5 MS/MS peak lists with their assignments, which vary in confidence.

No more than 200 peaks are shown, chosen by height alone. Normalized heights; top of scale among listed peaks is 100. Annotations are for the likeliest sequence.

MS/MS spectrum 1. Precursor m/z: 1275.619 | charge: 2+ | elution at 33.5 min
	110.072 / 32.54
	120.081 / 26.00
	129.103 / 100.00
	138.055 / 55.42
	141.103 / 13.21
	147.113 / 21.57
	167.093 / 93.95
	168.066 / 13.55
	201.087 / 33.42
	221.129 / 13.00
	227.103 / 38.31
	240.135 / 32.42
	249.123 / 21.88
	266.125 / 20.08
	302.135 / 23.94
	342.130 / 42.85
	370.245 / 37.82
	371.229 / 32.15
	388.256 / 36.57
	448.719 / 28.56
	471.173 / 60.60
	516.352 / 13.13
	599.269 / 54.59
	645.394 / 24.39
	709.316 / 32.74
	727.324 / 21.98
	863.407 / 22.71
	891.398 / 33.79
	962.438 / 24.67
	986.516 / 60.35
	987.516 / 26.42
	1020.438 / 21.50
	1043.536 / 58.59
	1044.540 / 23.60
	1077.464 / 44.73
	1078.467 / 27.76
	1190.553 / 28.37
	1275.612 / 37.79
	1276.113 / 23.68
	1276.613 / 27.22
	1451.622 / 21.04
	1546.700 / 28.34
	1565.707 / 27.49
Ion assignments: y(1) +K = 147.113; y(3) +QI = 388.256; y(4) +K = 516.352; y(5) +E = 645.394; y(8) +PED = 986.516; b(2) +AE = 201.087; b(3) +T = 302.135; b(7) = 891.398; b(8) +A = 962.438; b(9) +D = 1077.464; b(10) +I = 1190.553; b(12) +C(+57.02)T = 1451.622; y(1)-H2O = 129.103; y(3)-H2O = 370.245; y(3)-NH3 = 371.229; b(13)-H2O = 1546.700; a(7) = 863.407; prec^2+ = 1275.612; internal PED = 342.130; internal PEDE = 471.173; internal PEDEK = 599.269; internal PEDEKQ = 727.324; imm H = 110.072; imm F = 120.081; y(8) 13C = 987.516; b(9) 13C = 1078.467; prec^2+ 13C = 1276.113; prec^2+ 13C2 = 1276.613
Shortlist: {"AETFTFH(+57.02)ADIC(+57.02)TLPEDEKQIK": 0.70}

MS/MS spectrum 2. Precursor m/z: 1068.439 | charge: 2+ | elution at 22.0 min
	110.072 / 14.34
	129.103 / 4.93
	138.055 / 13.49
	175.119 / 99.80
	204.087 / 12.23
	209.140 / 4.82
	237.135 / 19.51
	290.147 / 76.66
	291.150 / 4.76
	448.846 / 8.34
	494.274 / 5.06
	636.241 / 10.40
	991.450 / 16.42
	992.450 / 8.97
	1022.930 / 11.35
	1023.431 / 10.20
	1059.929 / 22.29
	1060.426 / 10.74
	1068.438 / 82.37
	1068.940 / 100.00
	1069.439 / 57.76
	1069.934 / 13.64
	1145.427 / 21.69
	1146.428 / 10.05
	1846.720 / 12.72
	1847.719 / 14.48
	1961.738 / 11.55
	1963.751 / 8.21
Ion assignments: y(1) +R = 175.119; y(2) +D = 290.147; y(5) +C(+57.02)AD = 636.241; y(8) +LLE = 991.450; b(2) +VH = 237.135; b(4) +KE = 494.274; b(9) = 1145.427; b(15) = 1846.720; a(2) = 209.140; prec-NH3^2+ = 1059.929; prec^2+ = 1068.438; imm H = 110.072; y(2) 13C = 291.150; y(8) 13C = 992.450; prec-NH3^2+ 13C = 1060.426; prec^2+ 13C = 1068.940; prec^2+ 13C2 = 1069.439; prec^2+ 13C3 = 1069.934; b(9) 13C = 1146.428; b(15) 13C = 1847.719
Shortlist: {"VHKEC(+57.02)C(+57.02)HGDLLEC(+57.02)ADDR, carrying a sodium ion in place of a proton (+21.982 Da) at an undetermined site": 0.40}

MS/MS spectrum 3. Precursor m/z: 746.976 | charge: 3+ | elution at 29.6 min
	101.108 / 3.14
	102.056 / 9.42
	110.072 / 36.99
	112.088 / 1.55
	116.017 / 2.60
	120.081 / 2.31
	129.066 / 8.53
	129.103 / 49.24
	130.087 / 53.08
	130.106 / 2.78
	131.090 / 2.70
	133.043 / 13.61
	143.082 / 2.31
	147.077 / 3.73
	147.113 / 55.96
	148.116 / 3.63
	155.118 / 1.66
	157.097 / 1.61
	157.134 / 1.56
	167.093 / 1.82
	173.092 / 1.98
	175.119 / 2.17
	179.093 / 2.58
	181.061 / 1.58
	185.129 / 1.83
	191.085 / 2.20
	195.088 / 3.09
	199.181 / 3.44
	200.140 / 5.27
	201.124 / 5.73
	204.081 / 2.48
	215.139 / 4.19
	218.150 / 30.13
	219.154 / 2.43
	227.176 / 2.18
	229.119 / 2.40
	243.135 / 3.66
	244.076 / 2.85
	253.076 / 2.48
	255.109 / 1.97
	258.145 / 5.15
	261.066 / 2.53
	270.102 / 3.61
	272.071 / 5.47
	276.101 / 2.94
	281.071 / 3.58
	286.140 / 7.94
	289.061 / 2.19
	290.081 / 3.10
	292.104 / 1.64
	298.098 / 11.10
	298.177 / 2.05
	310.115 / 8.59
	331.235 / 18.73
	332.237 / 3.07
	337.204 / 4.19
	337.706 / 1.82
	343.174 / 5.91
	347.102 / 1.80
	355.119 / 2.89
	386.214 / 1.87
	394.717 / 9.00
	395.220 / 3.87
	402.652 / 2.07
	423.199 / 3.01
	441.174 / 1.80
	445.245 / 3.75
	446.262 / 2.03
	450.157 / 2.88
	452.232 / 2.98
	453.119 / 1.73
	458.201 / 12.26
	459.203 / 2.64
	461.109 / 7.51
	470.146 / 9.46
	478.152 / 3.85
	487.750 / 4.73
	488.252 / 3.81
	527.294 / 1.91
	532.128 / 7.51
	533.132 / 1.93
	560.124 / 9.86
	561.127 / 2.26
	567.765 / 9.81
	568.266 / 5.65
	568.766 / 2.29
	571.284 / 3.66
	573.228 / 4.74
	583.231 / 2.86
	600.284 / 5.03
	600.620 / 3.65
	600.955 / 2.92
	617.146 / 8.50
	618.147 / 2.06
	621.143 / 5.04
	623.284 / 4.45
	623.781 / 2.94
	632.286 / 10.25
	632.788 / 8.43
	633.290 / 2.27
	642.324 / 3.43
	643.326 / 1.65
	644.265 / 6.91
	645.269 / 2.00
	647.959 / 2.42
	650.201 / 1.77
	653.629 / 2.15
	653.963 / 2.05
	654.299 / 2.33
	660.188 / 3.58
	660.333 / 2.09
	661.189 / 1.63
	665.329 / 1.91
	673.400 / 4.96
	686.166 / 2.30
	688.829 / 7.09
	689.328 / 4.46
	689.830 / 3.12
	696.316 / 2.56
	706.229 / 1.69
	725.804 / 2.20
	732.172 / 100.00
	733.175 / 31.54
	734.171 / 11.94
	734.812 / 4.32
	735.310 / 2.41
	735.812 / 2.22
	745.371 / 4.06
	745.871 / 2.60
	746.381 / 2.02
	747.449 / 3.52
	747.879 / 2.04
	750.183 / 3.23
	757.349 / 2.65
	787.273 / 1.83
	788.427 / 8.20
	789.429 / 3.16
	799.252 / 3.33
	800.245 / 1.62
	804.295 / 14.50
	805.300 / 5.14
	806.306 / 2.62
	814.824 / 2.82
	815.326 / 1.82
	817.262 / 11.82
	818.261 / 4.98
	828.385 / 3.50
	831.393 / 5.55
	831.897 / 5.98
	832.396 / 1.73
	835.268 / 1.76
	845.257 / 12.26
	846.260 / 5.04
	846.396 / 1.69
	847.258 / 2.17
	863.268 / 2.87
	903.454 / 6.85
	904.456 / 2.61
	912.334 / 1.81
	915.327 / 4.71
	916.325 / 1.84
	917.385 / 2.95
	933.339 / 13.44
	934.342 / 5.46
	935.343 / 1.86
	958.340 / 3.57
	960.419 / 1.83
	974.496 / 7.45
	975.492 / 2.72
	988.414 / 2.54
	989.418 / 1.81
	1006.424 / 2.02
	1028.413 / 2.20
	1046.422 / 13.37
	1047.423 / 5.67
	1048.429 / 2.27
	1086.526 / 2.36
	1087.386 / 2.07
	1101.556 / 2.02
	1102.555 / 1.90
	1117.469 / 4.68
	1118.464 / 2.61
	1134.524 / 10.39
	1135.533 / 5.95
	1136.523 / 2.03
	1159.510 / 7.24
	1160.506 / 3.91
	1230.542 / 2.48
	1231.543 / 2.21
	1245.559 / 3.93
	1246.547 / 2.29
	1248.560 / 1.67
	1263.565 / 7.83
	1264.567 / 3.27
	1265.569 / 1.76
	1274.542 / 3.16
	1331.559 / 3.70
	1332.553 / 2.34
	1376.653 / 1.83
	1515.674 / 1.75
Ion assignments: y(1) +K = 147.113; y(2) +A = 218.150; y(3) +L = 331.235; y(4) +D = 446.262; y(6) +RA = 673.400; y(6)^2+ = 337.204; y(7) +D = 788.427; y(7)^2+ = 394.717; y(8) +D = 903.454; y(8)^2+ = 452.232; y(9) +A = 974.496; y(9)^2+ = 487.750; y(10) +C(+57.02) = 1134.524; y(10)^2+ = 567.765; y(11) +E = 1263.565; y(11)^2+ = 632.286; y(12) +L = 1376.653; y(12)^2+ = 688.829; y(13)^2+ +L = 745.371; y(15)^2+ +GD = 831.393; y(16)^3+ +H = 600.284; b(2) +EC(+57.02) = 290.081; b(6) = 750.183; b(7) +L = 863.268; y(1)-H2O = 129.103; y(1)-NH3 = 130.087; y(2)-H2O = 200.140; y(2)-NH3 = 201.124; y(11)-H2O = 1245.559; y(11)-NH3 = 1246.547; y(11)-H2O^2+ = 623.284; b(2)-H2O = 272.071; b(4)-H2O = 560.124; b(5)-H2O = 617.146; b(6)-H2O = 732.172; b(7)-H2O = 845.257; b(8)-H2O = 958.340; b(9)-H2O = 1087.386; a(1) = 102.056; a(7) = 835.268; internal LA-CO = 157.134; internal HG-CO = 167.093; internal LA = 185.129; internal HG = 195.088; internal LL-CO = 199.181; internal LE-CO = 215.139; internal LL = 227.176; internal DL = 229.119; internal LE = 243.135; internal C(+47.98)H-CO = 261.066; internal GDL = 286.140; internal C(+47.98)H = 289.061; internal HGD = 310.115; internal DRA = 343.174; internal C(+57.02)AD = 347.102; internal HGDL = 423.199; internal ADDR = 458.201; internal C(+47.98)HGD = 461.109; imm K = 101.108; imm H = 110.072; imm R-NH3 = 112.088; imm C(cam) = 133.043; y(1)-H2O 13C = 130.106; y(1)-NH3 13C = 131.090; y(1) 13C = 148.116; y(2) 13C = 219.154; y(3) 13C = 332.237; y(6)^2+ 13C = 337.706; y(7)^2+ 13C = 395.220; internal ADDR 13C = 459.203; y(9)^2+ 13C = 488.252; b(4)-H2O 13C = 561.127; y(10)^2+ 13C = 568.266; y(10)^2+ 13C2 = 568.766; y(16)^3+ 13C = 600.620; y(16)^3+ 13C2 = 600.955; b(5)-H2O 13C = 618.147; y(11)-H2O^2+ 13C = 623.781; y(11)^2+ 13C = 632.788; y(11)^2+ 13C2 = 633.290; y(12)^2+ 13C = 689.328; y(12)^2+ 13C2 = 689.830; b(6)-H2O 13C = 733.175; y(13)^2+ 13C = 745.871; y(7) 13C = 789.429; y(15)^2+ 13C = 831.897; y(15)^2+ 13C2 = 832.396; b(7)-H2O 13C = 846.260; b(7)-H2O 13C2 = 847.258; y(8) 13C = 904.456; y(9) 13C = 975.492; y(10) 13C = 1135.533; y(11) 13C = 1264.567; y(11) 13C2 = 1265.569
Shortlist: {"EC(+57.02)C(+47.98)HGDLLEC(+57.02)ADDRADLAK": 0.90}
PTMs: carbamidomethylation on C2, trioxidation on C3 and carbamidomethylation on C10; Molecular formula: C86H139N27O37S3; Bond coverage: 15 of 18; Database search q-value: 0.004

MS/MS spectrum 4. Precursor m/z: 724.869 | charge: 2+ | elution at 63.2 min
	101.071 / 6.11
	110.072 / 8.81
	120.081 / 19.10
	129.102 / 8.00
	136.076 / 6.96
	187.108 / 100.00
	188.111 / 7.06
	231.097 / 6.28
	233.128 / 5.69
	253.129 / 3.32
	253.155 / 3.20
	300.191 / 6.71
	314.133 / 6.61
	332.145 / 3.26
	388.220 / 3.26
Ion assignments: y(2) +PA = 187.108; b(2) +TE = 231.097; b(3) +T = 332.145; b(3)-H2O = 314.133; imm Q = 101.071; imm F = 120.081; y(2) 13C = 188.111
Shortlist: {"TETITGFQVDAVPA": 0.60}

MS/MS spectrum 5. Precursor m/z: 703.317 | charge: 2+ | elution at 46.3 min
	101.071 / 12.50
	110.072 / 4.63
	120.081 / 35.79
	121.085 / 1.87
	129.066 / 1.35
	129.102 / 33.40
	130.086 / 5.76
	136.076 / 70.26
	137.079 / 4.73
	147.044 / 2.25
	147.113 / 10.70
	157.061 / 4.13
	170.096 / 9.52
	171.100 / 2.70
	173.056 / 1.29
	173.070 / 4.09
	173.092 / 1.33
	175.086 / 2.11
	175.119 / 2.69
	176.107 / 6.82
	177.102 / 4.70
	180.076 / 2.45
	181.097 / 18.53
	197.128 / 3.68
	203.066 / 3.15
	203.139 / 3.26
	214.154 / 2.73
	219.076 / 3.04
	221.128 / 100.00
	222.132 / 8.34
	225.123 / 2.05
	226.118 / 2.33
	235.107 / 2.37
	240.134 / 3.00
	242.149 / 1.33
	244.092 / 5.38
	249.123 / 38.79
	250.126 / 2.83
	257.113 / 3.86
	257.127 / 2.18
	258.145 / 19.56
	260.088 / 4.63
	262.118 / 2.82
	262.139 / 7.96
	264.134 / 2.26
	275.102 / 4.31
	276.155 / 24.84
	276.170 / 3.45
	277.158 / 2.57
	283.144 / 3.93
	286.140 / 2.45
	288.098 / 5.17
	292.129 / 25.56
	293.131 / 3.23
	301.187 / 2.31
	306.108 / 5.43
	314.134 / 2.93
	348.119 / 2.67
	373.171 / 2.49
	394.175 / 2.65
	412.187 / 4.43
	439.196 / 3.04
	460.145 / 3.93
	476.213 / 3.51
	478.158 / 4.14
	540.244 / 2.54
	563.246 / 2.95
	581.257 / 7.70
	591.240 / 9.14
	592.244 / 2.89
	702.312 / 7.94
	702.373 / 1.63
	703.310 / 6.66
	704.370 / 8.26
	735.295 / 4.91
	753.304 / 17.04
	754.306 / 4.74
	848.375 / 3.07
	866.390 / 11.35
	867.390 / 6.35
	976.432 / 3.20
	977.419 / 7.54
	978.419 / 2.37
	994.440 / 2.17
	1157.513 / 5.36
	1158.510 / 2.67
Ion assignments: y(1) +K = 147.113; y(2) +E = 276.155; y(4) +SW(+31.99) = 581.257; y(6) +GD = 753.304; y(7) +I = 866.390; y(8) +Q = 994.440; y(9) +Y = 1157.513; b(2) +TF = 249.123; b(3) +Y = 412.187; b(4) +Q = 540.244; y(1)-H2O = 129.102; y(1)-NH3 = 130.086; y(2)-H2O = 258.145; y(3)-H2O = 476.213; y(4)-H2O = 563.246; y(6)-H2O = 735.295; y(7)-H2O = 848.375; y(8)-H2O = 976.432; y(8)-NH3 = 977.419; b(3)-H2O = 394.175; a(2) = 221.128; internal GD = 173.056; internal DS = 203.066; internal QI-CO = 214.154; internal QI = 242.149; internal GDS = 260.088; internal YQ-CO = 264.134; internal IGD = 286.140; internal SW(+31.99)-H2O = 288.098; internal YQ = 292.129; internal SW(+31.99) = 306.108; internal W(+31.99)E = 348.119; internal IGDS = 373.171; internal FYQ = 439.196; internal GDSW(+31.99) = 478.158; imm Q = 101.071; imm F = 120.081; imm Y = 136.076; imm F 13C = 121.085; imm Y 13C = 137.079; a(2) 13C = 222.132; b(2) 13C = 250.126; y(2) 13C = 277.158; internal YQ 13C = 293.131; y(6) 13C = 754.306; y(7) 13C = 867.390; y(8)-NH3 13C = 978.419; y(9) 13C = 1158.510
Shortlist: {"TFYQIGDSW(+31.99)EK": 0.90}
PTMs: dioxidation on W9; Molecular formula: C64H88N14O22; Bond coverage: 7 of 10; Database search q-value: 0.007; Source protein: Fibronectin (FN1, Q28377)

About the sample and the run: Species of origin: Equus caballus. Enzyme: trypsin. The instrument used was Q Exactive.